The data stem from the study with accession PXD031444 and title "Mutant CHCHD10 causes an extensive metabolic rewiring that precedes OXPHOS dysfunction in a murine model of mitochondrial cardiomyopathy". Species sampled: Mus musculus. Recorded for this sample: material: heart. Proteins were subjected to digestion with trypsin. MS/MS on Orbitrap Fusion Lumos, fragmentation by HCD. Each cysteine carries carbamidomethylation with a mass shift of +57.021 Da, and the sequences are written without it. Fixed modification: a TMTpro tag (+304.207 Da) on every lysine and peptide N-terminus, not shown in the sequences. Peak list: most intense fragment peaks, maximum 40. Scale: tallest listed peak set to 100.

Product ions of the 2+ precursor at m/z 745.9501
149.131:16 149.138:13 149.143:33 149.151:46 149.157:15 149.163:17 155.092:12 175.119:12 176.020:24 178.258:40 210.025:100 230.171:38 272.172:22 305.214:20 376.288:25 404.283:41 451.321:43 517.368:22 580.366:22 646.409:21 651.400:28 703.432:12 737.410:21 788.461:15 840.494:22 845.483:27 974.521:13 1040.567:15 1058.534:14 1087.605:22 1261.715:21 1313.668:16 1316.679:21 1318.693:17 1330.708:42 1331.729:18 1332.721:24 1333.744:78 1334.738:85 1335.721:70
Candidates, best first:
#1 VLEGHAEK	fairly confident
Modified residues: only the fixed ones | Molecular formula: C54[13C]14H113N13[15N]4O19 | Calculated monoisotopic mass: 1489.8750 Da | Protein: Lupus La protein homolog (Ssb, P32067) | Location: 304-311 | Species: Mus musculus | Neutral mass: 1489.886 Da
Fragment assignments:
149.131 16 ?
149.138 13 ?
149.143 33 ?
149.151 46 ?
149.157 15 ?
149.163 17 ?
155.092 12 ?
175.119 12 ?
176.020 24 ?
178.258 40 ?
210.025 100 ?
230.171 38 ?
272.172 22 ?
305.214 20 intact tag
376.288 25 a1
404.283 41 b1
451.321 43 y1
517.368 22 b2
580.366 22 y2
646.409 21 b3
651.400 28 y3
703.432 12 b4
737.410 21 ?
788.461 15 y4
840.494 22 b5
845.483 27 y5
974.521 13 y6
1040.567 15 b7
1058.534 14 ?
1087.605 22 y7
1261.715 21 ?
1313.668 16 ?
1316.679 21 ?
1318.693 17 ?
1330.708 42 ?
1331.729 18 ?
1332.721 24 ?
1333.744 78 ?
1334.738 85 ?
1335.721 70 ?